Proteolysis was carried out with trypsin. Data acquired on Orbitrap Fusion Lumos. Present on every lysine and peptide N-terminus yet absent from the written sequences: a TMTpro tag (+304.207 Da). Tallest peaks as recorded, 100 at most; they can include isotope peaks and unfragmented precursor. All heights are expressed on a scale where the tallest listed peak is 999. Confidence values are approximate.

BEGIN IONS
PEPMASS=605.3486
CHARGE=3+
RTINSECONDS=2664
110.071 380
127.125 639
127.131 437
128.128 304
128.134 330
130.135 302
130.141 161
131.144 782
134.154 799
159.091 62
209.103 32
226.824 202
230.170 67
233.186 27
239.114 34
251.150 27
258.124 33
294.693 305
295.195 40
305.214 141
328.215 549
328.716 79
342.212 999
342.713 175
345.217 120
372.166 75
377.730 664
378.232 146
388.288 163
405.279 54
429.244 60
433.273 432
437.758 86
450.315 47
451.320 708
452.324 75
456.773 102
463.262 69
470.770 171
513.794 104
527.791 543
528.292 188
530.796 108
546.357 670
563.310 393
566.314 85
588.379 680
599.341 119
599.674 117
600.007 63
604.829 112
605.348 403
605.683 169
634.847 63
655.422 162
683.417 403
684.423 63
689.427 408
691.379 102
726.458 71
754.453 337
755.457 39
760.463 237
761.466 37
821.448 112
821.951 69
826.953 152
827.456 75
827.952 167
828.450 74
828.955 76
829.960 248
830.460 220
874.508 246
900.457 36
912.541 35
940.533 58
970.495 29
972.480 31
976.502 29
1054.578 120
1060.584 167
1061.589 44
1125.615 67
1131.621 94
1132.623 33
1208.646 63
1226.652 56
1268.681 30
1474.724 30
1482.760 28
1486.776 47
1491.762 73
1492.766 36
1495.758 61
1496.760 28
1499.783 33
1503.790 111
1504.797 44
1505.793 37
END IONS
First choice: QLHAWNATHK (confidence 0.99)
Chemical formula: C70[13C]14H130N20[15N]4O20
Error: -0.3 ppm
Intensity explained: 81%
Bonds covered: 9 of 9
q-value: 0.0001
Residues whose order the peaks leave open: none
Fragment annotation: 110.071 imm(H), 127.125 reporter, 127.131 reporter, 128.128 reporter, 128.134 reporter, 130.135 reporter, 130.141 reporter, 131.144 reporter, 134.154 reporter, 159.091 imm(W), 209.103 internal-HA, 239.114 internal-TH, 251.150 internal-LH, 258.124 internal-AW, 294.693 y(2)²⁺, 295.195 y(2)²⁺+i, 305.214 cleaved tag, 342.212 b(3)²⁺, 342.713 b(3)²⁺+i, 345.217 y(3)²⁺, 372.166 internal-AWN, 377.730 b(4)²⁺, 378.232 b(4)²⁺+i, 405.279 a(1), 429.244 y(5)-NH3²⁺, 433.273 b(1), 437.758 y(5)²⁺, 451.320 y(1), 452.324 y(1)+i, 470.770 b(5)²⁺, 527.791 b(6)²⁺, 528.292 b(6)²⁺+i, 530.796 y(6)²⁺, 546.357 b(2), 563.310 b(7)²⁺, 566.314 y(7)²⁺, 588.379 y(2), 599.341 prec-H2O³⁺, 599.674 prec-H2O³⁺+i, 600.007 prec-H2O³⁺+2i, 605.348 prec³⁺, 605.683 prec³⁺+i, 634.847 y(8)²⁺, 655.422 a(3), 683.417 b(3), 684.423 b(3)+i, 689.427 y(3), 726.458 a(4), 754.453 b(4), 755.457 b(4)+i, 760.463 y(4), 761.466 y(4)+i, 874.508 y(5), 912.541 a(5), 940.533 b(5), 1054.578 b(6), 1060.584 y(6), 1061.589 y(6)+i, 1125.615 b(7), 1131.621 y(7), 1132.623 y(7)+i, 1208.646 b(8)-H2O, 1226.652 b(8), 1268.681 y(8)